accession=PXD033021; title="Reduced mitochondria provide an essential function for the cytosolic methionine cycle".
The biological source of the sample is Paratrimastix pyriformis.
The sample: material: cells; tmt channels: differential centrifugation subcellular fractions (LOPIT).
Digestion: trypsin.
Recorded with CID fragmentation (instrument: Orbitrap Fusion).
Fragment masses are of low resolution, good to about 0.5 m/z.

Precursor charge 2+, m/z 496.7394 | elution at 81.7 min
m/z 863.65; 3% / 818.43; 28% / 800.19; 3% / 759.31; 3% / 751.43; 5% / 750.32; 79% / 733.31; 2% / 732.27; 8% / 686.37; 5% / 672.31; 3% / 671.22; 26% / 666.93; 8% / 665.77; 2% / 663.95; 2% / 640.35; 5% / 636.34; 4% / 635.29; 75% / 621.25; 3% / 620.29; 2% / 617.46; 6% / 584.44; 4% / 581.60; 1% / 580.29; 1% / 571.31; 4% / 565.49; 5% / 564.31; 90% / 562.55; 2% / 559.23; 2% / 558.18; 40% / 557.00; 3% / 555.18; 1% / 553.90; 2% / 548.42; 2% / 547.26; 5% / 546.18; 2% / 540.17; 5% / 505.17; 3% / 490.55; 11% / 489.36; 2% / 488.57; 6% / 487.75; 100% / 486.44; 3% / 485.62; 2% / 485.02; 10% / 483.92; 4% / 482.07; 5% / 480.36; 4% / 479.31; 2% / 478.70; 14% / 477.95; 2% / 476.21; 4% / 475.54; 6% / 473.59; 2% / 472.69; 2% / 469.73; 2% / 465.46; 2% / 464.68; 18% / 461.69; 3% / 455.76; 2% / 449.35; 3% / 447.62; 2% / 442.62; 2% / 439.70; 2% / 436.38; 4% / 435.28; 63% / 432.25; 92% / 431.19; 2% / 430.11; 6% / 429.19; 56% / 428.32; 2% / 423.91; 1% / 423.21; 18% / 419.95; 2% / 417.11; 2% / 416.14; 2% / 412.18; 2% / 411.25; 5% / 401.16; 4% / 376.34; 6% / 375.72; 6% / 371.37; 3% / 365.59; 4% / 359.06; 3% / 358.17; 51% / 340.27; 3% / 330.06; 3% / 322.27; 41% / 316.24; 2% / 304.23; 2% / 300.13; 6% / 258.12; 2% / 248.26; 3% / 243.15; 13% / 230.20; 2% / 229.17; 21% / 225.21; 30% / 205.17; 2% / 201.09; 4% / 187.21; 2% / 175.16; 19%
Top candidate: (+42.01)-SLDAEIM(+15.99)R
Est. probability: 99%
Modified residues: acetylation on the N-terminus and oxidation on M7; Calculated monoisotopic mass: 991.4644 Da; Matched intensity: 76%; Protein: YgeY family selenium metabolism-linked hydrolase (PAPYR_7431, A0ABQ8UGZ3); Location: 2-9; Measured neutral mass: 991.464 Da
Matched peaks: y1+ at 175.16 | b2-H2O+ at 225.21 | b2+ at 243.15 | y2+ at 322.27 | b3+ at 358.17 | b3+ isotope at 359.06 | b4-H2O+ at 411.25 | b4-H2O+ isotope at 412.18 | y7-H2O++ at 423.21 | b4+ at 429.19 | b4+ isotope at 430.11 | y7++ at 432.25 | y3+ at 435.28 | y3+ isotope at 436.38 | precursor-H2O++ at 487.75 | b5-H2O+ at 540.17 | y4-NH3+ at 547.26 | y4-NH3+ isotope at 548.42 | b5+ at 558.18 | b5+ isotope at 559.23 | y4+ at 564.31 | y4+ isotope at 565.49 | y5+ at 635.29 | y5+ isotope at 636.34 | b6+ at 671.22 | b6+ isotope at 672.31 | y6+ at 750.32 | y6+ isotope at 751.43 | b7+ at 818.43